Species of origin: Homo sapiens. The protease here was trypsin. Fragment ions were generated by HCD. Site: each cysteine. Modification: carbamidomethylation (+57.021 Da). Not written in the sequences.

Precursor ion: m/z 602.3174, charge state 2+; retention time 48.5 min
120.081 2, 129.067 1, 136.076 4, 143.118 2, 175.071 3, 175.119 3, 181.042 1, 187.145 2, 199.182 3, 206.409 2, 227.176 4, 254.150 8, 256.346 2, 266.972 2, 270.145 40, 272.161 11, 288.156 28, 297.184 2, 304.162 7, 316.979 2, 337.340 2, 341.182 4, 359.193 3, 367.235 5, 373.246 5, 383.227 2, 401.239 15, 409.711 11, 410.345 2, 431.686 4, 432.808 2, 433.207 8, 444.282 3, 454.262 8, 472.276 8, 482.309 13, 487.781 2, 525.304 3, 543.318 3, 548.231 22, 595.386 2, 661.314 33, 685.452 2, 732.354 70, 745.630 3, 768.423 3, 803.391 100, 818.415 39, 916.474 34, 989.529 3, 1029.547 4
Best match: SSLLAALDEER
Reliability: very strong
Formula: C50H86N14O20 | Calculated monoisotopic mass: 1202.6143 Da | Bonds covered: 9 of 10 | Source protein: Zinc finger CCCH-type with G patch domain-containing protein (ZGPAT, Q8N5A5) | Protein positions: 60-70 | Protein's organism: Homo sapiens | Neutral mass: 1202.620 Da | Residues whose order the peaks leave open: none
Fragment annotation: b2 (175.071); y1 (175.119); int. LL-CO (199.182); int. LL (227.176); b3-H2O (270.145); b3 (288.156); y2 (304.162); a4 (373.246); b4-H2O (383.227); b4 (401.239); y3 (433.207); a5 (444.282); b5-H2O (454.262); b5 (472.276); b6-H2O (525.304); b6 (543.318); y4 (548.231); y5 (661.314); y6 (732.354); y7 (803.391); y8 (916.474); y9 (1029.547)